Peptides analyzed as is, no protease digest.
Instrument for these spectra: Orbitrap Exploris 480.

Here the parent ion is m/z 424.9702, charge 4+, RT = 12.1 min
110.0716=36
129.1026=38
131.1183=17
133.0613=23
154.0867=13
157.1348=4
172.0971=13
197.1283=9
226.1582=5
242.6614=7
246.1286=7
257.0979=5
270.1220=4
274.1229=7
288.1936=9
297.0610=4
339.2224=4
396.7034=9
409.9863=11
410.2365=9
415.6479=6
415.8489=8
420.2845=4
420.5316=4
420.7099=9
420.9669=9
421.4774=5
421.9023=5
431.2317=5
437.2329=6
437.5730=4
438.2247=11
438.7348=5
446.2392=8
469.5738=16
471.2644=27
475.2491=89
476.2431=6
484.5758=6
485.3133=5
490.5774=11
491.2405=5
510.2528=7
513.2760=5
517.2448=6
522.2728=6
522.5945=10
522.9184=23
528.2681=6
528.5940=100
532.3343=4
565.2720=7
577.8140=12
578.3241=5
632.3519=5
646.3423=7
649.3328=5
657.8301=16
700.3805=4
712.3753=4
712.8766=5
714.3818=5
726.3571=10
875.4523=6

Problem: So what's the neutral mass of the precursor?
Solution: The calculation (m/z − 1.00728) × 4 returns 1695.852 Da.

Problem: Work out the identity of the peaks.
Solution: 133.0613 -> y1 +N, 270.1220 -> y2 +H, 565.2720 -> y5 +PPT, 875.4523 -> y8 +PGR, 438.2247 -> y8²⁺, 522.2728 -> y10²⁺ +PA, 446.2392 -> y12³⁺ +HR, 712.3753 -> y13²⁺ +S, 475.2491 -> y13³⁺, 528.5940 -> y14³⁺ +C[Carbamidomethyl], 274.1229 -> b2 +LC[Carbamidomethyl], 714.3818 -> b13²⁺, 513.2760 -> y10-H2O²⁺, 246.1286 -> a2, 420.7099 -> p-NH3⁴⁺, 110.0716 -> Imm-H, 712.8766 -> y13²⁺+i

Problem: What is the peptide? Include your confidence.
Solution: LC[Carbamidomethyl]SHRPAPGRPPTHN
ID confidence: confident, 99%

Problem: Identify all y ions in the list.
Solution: y1, y2, y5, y8, y10, y12, y13 and y14.

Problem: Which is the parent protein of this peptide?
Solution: Soluble calcium-activated nucleotidase 1 (CANT1, Q8WVQ1), residues 59 to 73.

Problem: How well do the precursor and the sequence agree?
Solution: m/z (calc) = 424.9667; error = +8.3 ppm.